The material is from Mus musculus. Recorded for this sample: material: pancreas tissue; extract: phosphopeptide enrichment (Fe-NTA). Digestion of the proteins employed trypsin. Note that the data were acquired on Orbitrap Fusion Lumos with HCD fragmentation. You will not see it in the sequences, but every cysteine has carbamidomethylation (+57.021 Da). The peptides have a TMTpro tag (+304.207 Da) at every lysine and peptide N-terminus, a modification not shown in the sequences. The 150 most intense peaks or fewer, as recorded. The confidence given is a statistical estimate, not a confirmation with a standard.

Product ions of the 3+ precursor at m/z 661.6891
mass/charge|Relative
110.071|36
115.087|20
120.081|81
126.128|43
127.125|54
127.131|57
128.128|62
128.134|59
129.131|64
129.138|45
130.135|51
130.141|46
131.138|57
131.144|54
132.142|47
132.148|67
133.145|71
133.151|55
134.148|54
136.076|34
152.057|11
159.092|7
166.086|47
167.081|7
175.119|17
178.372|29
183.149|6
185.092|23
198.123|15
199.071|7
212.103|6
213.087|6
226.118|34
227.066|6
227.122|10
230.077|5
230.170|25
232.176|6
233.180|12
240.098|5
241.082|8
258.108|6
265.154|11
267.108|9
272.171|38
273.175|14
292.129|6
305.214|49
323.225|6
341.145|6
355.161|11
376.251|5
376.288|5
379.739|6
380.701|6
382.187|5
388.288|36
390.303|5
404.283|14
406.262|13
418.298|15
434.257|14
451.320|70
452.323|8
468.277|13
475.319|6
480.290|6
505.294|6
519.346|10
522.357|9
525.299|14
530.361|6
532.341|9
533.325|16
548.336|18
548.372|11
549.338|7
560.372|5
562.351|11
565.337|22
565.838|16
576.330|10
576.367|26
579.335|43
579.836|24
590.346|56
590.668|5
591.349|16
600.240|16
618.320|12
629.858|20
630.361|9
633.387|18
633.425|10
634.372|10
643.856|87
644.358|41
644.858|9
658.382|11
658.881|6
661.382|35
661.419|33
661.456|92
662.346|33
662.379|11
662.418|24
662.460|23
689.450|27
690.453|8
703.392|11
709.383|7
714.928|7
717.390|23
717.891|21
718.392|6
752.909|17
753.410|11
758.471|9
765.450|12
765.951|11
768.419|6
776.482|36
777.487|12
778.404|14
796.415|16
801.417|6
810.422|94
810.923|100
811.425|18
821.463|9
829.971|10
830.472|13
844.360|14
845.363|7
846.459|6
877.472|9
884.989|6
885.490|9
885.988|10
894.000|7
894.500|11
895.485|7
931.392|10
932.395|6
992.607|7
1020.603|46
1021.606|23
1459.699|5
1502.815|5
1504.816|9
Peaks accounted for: 166.09 is y1+ +F, 265.15 is y2+ +V, 406.26 is b1+ +T, 519.35 is b2+ +L, 576.37 is b3+ +G, 689.45 is b4+ +I, 776.48 is b5+ +S, 1020.60 is b7+ +PF, 579.34 is b8++ +H, 643.86 is b9++ +E, 717.39 is b10++ +F, 1504.82 is b11+ +A, 752.91 is b11++, 810.42 is b12++ +D, 758.47 is b5-H2O+, 801.42 is b12-H2O++, 548.37 is a3+, 661.46 is a4+, 992.61 is a7+, 382.19 is internal-PFH, 110.07 is immonium H, 120.08 is immonium F, 305.21 is intact tag, 126.13 is reporter, 127.13 is reporter, 127.13 is reporter, 128.13 is reporter, 128.13 is reporter, 129.13 is reporter, 129.14 is reporter, 130.14 is reporter, 130.14 is reporter, 131.14 is reporter, 131.14 is reporter, 132.14 is reporter, 132.15 is reporter, 133.15 is reporter, 133.15 is reporter, 134.15 is reporter, 579.84 is b8++ M+1, 644.36 is b9++ M+1, 644.86 is b9++ M+2, 690.45 is b4+ M+1, 717.89 is b10++ M+1, 718.39 is b10++ M+2, 753.41 is b11++ M+1, 777.49 is b5+ M+1, 810.92 is b12++ M+1, 811.43 is b12++ M+2, 1021.61 is b7+ M+1
Peptide matches: {"TLGISPFHEFADVVF": "secure, 99%"}
Mods: only the fixed ones
Error: -1.0 ppm
Share of listed intensity explained: 59%
Cleavages seen: 13 of 14
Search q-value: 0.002
Source protein: Transthyretin (Ttr, P07309)
Protein's organism: Mus musculus
Observed mass: 1982.045 Da
Stretches of unproven order: P6-F7